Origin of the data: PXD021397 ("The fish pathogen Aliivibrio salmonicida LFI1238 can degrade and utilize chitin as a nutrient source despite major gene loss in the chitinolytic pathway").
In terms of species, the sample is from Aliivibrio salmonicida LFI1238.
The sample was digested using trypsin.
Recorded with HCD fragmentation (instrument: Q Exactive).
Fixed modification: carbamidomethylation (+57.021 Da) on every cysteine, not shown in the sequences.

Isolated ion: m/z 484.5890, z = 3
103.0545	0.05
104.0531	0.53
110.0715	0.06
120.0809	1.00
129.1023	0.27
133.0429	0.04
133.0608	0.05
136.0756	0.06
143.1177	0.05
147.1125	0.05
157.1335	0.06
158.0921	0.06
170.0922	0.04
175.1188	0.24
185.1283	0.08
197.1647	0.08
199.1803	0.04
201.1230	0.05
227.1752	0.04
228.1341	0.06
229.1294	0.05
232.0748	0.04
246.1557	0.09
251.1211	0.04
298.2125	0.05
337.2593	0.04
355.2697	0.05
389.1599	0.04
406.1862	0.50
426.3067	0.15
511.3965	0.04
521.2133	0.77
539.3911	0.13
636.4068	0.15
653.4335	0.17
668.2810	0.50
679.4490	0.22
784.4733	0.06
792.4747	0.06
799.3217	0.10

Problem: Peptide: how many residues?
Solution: Residues: 12.

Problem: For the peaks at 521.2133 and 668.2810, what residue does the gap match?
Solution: Observed difference: 147.0677. Matching residue: phenylalanine (F). Residue mass: 147.0684.

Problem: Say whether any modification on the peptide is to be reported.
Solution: No reportable modification.

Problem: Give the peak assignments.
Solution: 104.05 immonium M, 120.08 immonium F, 133.04 immonium C(cam), 157.13 internal LA-CO, 158.09 y(1)-NH3, 175.12 y(1), 185.13 internal LA, 199.18 internal LL-CO, 227.18 internal LL, 228.13 internal LN, 229.13 y(2)-NH3, 232.07 internal CA, 246.16 y(2), 298.21 internal LLA, 337.26 b(3)-H2O, 355.27 b(3), 389.16 y(3)-NH3, 406.19 y(3), 426.31 b(4), 511.40 a(5), 521.21 y(4), 539.39 b(5), 636.41 b(6)-NH3, 653.43 b(6), 668.28 y(5), 784.47 b(7), 799.32 y(6)

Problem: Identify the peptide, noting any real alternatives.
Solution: KLLALNMFDCAR
Conf.: 99%